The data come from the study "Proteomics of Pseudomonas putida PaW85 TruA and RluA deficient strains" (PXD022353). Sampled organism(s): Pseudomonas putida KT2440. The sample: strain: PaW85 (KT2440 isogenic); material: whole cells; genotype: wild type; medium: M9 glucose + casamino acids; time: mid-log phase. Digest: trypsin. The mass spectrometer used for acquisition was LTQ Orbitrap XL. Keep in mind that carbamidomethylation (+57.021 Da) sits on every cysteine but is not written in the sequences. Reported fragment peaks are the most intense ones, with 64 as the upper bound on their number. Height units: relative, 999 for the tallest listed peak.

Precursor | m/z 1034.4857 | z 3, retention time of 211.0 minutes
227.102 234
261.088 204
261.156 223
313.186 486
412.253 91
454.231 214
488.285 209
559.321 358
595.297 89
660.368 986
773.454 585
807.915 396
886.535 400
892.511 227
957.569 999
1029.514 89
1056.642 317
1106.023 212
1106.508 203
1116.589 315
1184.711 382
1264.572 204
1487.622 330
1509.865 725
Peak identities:
y4	595.297
y7	892.511
y9	1116.589
y13^2+	807.915
y18^2+	1106.023
y21^2+	1264.572
b2	261.088
b13	1487.622
Best match: MELSLSTEHQDSEPCQLSHALLAYWR
Chance of being right: 90%
Other contenders: -
Mods: only the fixed ones; Precursor mass error: -1.0 ppm; Bonds covered: 7 of 25; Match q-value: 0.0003; Protein match: Putative glucose-6-phosphate 1-epimerase (yeaD, Q88P33); Organism: Pseudomonas putida